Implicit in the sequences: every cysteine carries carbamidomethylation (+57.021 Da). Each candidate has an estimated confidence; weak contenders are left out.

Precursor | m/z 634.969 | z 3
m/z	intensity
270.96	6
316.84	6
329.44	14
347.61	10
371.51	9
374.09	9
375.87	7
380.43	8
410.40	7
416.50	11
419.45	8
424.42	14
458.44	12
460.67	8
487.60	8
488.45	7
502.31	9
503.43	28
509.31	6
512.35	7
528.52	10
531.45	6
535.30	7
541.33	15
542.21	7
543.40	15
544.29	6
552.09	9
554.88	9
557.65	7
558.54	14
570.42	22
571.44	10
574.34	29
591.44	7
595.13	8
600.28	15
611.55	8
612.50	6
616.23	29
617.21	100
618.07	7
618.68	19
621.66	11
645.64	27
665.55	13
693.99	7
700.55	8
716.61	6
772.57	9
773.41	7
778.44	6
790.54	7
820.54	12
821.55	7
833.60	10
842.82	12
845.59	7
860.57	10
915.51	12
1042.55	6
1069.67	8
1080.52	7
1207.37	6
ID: ASADAAAASGAAQSQAAEAQR, 99%
Monoisotopic mass: 1901.8827 Da
Share of listed intensity explained: 23%
Cleavages seen: 8 of 20
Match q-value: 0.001
From protein: Secreted protein (SLIV_05455, A0ABN4DNC0)
Residues: 425-445
Protein's organism: Streptomyces lividans
Assigned peaks:
- b5, 416.50
- b12++, 458.44
- y4, 503.43
- b7, 558.54
- y5, 574.34
- b8-H2O, 611.55
- y6, 645.64
- b16++, 665.55
- b9, 716.61
- y8, 860.57
- b12, 915.51

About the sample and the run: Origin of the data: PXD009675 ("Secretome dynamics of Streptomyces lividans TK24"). The biological material was derived from Streptomyces lividans TK24. Digestion was done with trypsin. Fragmentation used: CID. Fragment tolerance: 0.5 m/z.